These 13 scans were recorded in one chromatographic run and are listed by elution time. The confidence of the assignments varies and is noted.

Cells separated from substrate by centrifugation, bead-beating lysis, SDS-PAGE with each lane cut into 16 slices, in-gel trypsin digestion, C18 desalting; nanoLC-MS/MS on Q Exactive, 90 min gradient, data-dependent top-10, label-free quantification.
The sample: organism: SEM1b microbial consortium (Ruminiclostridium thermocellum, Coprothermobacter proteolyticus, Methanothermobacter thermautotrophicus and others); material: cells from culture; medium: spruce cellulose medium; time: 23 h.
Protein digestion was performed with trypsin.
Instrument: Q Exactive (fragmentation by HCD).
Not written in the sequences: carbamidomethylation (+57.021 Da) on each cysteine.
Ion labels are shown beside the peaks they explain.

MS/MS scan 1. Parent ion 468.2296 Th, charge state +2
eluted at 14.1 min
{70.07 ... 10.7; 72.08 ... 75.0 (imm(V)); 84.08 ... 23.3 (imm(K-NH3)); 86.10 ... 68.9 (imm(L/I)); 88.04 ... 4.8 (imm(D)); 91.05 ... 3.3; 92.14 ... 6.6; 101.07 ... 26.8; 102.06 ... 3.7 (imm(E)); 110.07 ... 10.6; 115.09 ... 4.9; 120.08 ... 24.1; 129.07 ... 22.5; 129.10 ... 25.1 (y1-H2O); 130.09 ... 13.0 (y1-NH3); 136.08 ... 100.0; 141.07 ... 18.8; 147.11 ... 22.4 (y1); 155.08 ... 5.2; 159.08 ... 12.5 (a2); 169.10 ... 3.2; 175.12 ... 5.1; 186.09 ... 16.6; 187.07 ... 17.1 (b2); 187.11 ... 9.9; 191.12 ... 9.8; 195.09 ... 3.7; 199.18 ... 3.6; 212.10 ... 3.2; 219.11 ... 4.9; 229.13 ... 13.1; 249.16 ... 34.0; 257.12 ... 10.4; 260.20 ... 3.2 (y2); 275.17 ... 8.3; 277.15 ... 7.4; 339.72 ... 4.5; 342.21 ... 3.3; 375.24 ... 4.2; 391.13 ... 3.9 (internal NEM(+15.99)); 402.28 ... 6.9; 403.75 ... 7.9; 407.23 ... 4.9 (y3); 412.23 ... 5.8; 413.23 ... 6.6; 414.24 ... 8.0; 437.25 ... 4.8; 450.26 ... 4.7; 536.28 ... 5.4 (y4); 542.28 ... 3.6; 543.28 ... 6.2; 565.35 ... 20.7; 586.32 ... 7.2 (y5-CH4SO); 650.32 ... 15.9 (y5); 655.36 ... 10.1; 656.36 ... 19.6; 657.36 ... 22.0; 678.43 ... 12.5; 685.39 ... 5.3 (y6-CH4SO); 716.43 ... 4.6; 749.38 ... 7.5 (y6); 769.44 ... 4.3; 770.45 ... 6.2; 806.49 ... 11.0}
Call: ADVNEM(+15.99)LK (confidence 0.95)

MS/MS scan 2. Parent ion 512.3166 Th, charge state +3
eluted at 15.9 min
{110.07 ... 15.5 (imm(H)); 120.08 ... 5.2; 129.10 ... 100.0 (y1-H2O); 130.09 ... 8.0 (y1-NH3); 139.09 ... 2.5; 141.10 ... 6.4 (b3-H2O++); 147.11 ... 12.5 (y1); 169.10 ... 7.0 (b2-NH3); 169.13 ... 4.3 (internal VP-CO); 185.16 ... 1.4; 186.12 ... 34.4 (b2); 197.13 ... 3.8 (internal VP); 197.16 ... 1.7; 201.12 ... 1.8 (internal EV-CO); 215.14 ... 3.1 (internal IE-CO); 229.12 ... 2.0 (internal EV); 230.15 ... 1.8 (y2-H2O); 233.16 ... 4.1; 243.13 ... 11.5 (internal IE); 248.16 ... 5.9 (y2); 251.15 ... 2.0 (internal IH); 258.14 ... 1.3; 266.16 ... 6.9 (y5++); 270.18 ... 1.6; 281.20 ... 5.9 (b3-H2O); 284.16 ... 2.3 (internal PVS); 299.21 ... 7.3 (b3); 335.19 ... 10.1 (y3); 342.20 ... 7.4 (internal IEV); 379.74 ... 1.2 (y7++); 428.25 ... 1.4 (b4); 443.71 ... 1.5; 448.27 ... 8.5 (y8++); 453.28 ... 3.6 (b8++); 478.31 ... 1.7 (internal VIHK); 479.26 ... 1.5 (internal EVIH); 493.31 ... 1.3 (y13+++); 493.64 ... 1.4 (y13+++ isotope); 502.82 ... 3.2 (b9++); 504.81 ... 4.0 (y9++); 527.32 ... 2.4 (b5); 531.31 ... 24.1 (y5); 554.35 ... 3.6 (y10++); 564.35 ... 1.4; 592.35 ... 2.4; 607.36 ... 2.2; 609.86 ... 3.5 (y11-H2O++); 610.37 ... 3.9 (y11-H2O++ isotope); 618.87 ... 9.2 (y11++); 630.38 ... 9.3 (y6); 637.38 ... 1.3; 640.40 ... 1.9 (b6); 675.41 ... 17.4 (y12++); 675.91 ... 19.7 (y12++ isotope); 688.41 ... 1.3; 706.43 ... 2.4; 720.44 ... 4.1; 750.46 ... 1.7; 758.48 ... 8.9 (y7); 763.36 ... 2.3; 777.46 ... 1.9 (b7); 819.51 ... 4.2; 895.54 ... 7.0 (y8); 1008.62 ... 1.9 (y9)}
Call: GKIEVIHKVPVSTK (confidence 0.99)

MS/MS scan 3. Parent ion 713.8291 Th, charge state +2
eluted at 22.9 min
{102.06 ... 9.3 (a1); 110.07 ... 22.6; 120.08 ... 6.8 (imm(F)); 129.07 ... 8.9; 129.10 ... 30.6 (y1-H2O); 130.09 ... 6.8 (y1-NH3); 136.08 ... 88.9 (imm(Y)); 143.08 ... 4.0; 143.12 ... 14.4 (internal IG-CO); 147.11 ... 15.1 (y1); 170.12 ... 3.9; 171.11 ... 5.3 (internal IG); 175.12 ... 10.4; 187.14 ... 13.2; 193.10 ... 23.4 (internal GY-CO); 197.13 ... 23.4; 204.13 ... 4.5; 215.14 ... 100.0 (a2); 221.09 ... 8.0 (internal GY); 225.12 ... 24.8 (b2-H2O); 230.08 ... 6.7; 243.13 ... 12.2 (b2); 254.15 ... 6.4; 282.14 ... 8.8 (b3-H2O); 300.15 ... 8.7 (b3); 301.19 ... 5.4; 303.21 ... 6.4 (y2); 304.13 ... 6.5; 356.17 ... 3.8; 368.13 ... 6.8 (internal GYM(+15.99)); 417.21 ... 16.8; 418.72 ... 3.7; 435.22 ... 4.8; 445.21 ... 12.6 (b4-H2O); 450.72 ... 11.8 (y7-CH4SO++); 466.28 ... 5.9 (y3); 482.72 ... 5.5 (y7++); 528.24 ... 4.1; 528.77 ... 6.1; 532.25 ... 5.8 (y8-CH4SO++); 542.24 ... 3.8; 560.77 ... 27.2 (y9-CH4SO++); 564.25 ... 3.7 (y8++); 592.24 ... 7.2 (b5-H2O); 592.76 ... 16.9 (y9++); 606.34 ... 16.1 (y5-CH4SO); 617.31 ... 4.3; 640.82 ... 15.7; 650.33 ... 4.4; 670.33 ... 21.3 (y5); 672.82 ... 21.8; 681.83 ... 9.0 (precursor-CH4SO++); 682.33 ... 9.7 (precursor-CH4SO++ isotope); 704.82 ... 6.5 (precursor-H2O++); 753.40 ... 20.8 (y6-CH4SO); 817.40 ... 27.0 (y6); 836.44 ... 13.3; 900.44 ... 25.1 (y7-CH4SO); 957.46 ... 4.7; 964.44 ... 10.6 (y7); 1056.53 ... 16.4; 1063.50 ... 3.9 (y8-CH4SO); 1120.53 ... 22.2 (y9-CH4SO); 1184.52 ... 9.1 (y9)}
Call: EIGYM(+15.99)FGM(+15.99)YRK (confidence 0.99)

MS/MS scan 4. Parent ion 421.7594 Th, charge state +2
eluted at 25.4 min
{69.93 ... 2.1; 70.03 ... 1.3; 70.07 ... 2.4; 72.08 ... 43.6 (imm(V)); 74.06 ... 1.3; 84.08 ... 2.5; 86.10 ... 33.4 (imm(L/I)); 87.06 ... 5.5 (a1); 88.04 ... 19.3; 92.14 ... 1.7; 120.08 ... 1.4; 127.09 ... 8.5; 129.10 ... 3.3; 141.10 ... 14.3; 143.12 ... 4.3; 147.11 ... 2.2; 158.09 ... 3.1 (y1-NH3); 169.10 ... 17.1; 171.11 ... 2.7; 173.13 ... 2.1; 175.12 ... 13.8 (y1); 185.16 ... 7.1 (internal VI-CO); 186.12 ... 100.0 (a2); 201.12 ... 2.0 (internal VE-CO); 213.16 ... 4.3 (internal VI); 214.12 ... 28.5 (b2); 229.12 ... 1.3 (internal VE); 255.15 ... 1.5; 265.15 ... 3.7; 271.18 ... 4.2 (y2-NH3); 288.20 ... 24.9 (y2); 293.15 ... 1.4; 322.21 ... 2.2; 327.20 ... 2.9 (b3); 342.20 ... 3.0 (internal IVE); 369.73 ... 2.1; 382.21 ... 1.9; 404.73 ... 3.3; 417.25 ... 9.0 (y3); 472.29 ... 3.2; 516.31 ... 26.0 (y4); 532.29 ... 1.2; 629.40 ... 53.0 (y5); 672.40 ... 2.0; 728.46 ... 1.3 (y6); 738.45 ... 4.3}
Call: NVIVEIR (confidence 0.99)

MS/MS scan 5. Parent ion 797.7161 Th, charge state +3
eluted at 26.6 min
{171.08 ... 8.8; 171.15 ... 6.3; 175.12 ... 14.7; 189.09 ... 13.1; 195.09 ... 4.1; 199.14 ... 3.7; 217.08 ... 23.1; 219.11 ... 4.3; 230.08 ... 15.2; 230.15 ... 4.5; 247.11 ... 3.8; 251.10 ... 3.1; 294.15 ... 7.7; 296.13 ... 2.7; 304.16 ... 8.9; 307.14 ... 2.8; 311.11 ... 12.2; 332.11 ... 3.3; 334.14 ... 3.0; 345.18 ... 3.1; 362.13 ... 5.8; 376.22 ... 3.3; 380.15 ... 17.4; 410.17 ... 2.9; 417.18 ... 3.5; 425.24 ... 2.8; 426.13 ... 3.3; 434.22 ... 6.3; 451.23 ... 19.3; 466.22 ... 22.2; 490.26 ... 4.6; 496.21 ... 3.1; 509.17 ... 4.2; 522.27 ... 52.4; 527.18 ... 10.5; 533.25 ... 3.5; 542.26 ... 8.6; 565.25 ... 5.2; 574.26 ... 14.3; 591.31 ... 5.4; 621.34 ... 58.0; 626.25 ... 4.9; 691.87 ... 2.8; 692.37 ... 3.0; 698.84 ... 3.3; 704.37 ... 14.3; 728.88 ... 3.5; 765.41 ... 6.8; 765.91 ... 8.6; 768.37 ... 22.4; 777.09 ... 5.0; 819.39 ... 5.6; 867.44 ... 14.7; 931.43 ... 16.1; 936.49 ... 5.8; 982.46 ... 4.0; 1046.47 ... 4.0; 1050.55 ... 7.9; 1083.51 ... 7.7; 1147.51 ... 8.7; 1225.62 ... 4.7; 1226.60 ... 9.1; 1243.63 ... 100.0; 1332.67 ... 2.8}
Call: unknown

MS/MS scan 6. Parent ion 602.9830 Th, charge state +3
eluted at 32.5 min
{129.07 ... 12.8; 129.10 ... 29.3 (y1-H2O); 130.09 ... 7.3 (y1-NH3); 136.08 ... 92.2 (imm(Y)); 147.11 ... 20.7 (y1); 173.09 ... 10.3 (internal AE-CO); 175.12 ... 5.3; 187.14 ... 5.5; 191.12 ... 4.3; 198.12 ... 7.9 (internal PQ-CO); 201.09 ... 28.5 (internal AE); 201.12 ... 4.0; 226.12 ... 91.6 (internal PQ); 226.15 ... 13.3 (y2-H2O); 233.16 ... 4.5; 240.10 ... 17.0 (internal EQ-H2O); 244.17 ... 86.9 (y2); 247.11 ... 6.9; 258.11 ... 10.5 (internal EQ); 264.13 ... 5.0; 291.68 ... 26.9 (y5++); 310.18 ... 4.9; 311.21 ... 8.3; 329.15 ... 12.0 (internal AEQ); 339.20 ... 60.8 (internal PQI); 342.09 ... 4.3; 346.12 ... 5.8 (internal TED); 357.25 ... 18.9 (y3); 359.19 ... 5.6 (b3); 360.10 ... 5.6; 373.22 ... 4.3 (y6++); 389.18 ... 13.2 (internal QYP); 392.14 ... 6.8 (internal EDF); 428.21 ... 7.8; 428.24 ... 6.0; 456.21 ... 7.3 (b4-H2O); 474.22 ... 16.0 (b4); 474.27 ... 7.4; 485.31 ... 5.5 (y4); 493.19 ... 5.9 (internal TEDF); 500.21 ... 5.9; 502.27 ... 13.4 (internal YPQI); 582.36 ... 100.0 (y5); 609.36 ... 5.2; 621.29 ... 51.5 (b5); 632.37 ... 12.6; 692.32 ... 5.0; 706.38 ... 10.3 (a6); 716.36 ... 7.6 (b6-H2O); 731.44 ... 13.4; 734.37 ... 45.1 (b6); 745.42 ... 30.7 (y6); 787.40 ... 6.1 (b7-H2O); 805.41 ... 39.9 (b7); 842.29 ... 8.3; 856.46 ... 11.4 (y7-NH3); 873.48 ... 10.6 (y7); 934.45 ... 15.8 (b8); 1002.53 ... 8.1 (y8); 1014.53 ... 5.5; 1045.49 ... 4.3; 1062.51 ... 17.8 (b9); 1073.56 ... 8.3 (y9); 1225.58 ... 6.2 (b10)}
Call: KTEDFIAEQYPQIPK (confidence 0.99)

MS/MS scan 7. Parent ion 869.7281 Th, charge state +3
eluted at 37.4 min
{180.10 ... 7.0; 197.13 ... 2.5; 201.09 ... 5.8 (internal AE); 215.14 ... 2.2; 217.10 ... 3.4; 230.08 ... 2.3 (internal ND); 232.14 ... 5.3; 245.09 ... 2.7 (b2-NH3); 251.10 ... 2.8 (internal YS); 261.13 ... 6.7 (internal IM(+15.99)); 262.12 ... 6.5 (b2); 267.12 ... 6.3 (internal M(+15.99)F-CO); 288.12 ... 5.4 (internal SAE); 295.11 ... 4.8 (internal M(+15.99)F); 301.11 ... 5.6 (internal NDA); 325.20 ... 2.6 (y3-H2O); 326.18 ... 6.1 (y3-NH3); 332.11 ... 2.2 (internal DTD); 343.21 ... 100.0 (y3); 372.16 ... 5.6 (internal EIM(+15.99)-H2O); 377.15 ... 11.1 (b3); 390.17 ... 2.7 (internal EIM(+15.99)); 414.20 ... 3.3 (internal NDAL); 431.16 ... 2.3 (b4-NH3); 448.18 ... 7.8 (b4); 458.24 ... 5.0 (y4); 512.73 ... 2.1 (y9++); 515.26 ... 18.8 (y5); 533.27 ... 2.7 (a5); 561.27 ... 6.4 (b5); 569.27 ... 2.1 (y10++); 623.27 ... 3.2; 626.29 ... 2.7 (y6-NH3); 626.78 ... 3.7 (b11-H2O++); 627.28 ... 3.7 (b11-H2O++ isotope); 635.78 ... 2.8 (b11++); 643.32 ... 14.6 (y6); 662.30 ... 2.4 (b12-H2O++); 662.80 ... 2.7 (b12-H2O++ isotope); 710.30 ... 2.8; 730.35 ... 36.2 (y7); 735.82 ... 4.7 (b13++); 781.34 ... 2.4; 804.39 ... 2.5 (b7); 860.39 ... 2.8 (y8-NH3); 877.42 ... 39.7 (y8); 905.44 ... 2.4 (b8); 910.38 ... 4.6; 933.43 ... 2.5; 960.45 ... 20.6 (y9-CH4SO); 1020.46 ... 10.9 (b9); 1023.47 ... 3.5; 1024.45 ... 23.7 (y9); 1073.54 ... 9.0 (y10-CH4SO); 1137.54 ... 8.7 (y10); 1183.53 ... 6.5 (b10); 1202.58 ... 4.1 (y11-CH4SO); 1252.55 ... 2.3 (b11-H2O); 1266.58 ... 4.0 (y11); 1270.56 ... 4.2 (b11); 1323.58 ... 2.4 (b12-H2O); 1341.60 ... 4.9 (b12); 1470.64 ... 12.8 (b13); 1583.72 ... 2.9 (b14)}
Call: FNDALKDTDYSAEIM(+15.99)FSQGDPAR (confidence 0.99)

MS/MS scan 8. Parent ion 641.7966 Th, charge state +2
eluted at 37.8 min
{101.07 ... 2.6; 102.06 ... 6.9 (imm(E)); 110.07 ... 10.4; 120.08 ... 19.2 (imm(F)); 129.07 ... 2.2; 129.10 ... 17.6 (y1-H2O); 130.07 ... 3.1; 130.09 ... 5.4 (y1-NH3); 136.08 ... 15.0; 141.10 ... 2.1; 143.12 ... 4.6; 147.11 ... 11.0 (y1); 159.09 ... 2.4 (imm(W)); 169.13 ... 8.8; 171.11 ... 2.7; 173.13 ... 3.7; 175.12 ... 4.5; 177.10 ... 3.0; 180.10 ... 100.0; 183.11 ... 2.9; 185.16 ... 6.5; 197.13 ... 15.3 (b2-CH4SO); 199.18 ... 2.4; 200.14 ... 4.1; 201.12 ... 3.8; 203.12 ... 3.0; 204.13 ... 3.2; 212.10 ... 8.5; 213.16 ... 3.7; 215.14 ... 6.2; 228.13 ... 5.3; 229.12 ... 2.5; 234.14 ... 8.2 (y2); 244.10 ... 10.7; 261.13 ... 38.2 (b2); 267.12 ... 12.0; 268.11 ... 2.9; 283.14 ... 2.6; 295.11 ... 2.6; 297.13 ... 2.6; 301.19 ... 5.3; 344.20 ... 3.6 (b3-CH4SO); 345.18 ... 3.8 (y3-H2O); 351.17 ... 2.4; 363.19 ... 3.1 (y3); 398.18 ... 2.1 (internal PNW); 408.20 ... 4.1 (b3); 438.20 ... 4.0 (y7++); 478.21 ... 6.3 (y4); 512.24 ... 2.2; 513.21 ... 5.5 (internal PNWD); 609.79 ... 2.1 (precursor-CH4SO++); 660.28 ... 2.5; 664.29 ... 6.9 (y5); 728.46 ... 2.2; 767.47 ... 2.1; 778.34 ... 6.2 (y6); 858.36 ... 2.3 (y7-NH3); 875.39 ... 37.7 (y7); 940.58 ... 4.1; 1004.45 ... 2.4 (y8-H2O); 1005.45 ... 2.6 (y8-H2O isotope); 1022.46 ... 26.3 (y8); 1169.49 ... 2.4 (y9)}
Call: IM(+15.99)FPNWDESK (confidence 0.99)

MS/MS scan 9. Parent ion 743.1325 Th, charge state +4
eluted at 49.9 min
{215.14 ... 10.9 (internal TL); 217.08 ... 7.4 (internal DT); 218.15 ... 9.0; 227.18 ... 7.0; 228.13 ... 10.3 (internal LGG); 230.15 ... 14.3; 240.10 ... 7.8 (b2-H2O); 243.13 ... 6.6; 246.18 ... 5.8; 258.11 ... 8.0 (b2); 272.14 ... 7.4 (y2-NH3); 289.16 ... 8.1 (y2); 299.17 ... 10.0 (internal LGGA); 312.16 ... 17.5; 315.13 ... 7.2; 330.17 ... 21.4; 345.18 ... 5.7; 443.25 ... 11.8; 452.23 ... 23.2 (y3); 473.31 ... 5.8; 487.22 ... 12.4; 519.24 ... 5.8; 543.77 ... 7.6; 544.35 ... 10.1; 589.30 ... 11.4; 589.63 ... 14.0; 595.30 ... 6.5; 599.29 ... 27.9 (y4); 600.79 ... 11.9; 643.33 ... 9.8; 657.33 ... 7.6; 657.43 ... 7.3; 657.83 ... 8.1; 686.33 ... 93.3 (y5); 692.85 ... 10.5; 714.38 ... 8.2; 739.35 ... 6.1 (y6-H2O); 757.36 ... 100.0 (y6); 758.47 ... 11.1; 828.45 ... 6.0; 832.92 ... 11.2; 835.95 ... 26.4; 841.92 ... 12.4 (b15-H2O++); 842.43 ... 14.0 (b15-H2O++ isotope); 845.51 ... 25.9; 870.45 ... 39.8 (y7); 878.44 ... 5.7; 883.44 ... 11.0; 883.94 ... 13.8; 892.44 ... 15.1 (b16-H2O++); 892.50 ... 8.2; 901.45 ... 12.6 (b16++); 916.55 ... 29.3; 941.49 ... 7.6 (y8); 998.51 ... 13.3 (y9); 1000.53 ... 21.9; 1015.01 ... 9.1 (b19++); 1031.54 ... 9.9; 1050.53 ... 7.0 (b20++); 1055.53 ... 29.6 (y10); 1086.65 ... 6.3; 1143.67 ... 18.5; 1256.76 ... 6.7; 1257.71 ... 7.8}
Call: EQKYDLVLVHGDTTTTLGGALASFYNR (confidence 0.90)
Probably mixed in: LSELLGQEVILAKDVVGEDAK (3+), giving 218.15 = y2, 330.17 = b3, 443.25 = b4, 519.24 = y5, 1031.54 = y10, 1257.71 = y12

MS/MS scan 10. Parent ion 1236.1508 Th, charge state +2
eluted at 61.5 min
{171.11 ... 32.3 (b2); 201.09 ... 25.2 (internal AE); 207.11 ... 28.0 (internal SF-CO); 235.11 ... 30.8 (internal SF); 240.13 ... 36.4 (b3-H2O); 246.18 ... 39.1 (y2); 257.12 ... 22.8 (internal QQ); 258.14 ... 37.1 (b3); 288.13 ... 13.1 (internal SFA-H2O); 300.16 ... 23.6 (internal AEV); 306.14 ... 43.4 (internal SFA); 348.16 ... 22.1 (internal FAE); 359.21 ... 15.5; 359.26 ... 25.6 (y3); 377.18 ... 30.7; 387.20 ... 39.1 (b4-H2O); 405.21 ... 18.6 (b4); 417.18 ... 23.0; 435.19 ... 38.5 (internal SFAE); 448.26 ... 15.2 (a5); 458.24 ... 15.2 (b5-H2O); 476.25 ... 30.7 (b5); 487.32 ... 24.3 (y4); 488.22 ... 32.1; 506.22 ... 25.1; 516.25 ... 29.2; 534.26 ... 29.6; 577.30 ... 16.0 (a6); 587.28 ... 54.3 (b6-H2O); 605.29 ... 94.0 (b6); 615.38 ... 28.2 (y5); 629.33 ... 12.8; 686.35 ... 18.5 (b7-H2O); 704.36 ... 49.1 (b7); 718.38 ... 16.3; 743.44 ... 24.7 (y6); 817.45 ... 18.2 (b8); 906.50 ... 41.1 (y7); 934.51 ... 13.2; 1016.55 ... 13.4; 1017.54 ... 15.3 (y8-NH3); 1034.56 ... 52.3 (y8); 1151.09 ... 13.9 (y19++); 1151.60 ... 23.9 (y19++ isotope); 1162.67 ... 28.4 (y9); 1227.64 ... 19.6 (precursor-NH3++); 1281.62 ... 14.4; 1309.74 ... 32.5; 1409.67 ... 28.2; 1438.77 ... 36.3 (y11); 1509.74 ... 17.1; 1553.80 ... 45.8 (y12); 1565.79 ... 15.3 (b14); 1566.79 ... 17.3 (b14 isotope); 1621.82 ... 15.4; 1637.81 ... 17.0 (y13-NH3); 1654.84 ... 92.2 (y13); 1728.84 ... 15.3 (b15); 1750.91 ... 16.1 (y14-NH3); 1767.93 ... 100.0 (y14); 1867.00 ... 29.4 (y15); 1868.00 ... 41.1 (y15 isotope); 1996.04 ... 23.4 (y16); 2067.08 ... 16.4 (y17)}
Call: AVSFAEVLTDEFKQYQQQIVK (confidence 0.99)

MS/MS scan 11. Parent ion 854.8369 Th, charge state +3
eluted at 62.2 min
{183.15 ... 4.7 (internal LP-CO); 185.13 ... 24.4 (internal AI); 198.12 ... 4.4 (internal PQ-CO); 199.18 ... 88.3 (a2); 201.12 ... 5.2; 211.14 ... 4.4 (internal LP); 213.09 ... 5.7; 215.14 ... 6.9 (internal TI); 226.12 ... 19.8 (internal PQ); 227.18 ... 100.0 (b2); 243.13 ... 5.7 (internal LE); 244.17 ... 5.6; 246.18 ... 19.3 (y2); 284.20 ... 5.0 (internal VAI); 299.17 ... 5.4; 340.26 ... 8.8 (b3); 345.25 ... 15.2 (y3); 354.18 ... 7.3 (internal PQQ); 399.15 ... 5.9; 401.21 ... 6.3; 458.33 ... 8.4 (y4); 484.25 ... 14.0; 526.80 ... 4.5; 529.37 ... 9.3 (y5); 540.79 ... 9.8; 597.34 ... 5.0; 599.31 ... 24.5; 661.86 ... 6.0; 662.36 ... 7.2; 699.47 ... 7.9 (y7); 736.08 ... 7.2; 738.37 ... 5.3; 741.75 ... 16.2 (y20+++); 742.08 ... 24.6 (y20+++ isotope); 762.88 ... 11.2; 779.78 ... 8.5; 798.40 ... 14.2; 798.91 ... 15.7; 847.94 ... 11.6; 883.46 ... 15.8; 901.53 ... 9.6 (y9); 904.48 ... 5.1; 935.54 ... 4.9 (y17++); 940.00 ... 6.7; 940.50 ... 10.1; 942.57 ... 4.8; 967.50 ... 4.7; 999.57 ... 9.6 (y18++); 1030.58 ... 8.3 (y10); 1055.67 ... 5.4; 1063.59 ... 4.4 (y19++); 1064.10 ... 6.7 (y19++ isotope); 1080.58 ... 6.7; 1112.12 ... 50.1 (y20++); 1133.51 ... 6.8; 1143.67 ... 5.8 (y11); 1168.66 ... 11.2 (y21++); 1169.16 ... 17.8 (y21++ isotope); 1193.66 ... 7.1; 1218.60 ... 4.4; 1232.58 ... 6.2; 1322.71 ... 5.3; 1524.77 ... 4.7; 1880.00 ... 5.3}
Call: LILPQQQTIRDILESDAVAIVVK (confidence 0.99)

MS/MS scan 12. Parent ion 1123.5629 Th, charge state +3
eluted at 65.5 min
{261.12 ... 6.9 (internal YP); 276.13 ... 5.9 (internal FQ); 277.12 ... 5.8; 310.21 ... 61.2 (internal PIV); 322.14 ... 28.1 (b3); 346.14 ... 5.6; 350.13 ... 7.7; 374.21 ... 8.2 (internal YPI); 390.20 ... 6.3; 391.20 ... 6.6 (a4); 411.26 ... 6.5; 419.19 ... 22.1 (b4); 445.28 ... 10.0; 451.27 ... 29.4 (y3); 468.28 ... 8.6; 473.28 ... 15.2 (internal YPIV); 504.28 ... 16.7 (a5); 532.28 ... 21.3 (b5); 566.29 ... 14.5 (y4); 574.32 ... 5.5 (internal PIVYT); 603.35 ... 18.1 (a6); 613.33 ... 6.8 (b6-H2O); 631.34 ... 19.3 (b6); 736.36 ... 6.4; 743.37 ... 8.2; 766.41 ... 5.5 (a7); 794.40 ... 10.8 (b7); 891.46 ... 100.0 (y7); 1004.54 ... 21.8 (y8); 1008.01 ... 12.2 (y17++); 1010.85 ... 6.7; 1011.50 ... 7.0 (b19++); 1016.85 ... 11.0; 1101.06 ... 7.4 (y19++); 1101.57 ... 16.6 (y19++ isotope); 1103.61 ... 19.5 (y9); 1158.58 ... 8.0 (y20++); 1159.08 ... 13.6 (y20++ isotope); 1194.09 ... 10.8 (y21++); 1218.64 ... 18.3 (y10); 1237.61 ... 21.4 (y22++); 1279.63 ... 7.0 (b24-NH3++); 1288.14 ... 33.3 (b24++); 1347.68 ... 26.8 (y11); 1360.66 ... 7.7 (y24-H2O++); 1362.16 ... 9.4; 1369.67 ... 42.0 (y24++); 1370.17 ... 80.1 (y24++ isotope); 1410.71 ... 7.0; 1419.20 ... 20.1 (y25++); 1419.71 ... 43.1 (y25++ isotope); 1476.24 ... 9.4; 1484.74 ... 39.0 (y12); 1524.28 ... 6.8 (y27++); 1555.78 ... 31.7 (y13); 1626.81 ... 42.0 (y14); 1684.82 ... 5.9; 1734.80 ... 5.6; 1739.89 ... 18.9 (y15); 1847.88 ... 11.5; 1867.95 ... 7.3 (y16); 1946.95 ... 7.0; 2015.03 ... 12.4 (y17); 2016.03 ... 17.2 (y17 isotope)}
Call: TGYPIVYTSADSVFQIAAHEDVIPVEDLYR (confidence 0.99)

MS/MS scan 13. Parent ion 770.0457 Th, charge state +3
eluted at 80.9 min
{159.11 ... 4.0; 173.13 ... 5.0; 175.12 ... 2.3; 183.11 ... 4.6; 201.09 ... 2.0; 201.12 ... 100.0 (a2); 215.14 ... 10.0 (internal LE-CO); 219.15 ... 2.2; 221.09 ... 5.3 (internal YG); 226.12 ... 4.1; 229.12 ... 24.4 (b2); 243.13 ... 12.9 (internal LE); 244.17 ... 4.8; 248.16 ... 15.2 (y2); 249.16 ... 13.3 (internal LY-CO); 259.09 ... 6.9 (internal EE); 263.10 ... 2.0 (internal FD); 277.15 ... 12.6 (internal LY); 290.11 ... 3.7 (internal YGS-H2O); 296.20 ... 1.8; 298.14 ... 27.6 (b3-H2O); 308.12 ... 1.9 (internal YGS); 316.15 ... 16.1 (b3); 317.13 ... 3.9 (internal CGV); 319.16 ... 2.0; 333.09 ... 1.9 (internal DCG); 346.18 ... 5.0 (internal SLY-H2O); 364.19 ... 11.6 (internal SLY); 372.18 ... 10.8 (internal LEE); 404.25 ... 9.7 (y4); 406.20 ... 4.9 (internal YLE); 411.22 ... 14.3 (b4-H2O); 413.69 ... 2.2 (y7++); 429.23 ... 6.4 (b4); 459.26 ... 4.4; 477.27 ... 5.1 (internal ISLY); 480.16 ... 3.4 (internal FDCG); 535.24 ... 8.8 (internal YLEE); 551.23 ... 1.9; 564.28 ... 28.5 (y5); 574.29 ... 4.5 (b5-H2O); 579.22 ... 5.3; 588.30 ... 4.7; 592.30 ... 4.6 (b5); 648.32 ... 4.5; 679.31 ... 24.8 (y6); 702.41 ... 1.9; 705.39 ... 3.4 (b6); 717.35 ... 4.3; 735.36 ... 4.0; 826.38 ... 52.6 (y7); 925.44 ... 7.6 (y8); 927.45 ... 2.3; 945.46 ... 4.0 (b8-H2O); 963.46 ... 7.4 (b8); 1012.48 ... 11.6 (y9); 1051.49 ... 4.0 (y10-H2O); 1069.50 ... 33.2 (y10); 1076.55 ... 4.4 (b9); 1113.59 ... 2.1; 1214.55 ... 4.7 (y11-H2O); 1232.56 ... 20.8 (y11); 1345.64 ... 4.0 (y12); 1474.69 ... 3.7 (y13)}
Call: DISLYLEELYGSVFDCGVTK (confidence 0.99)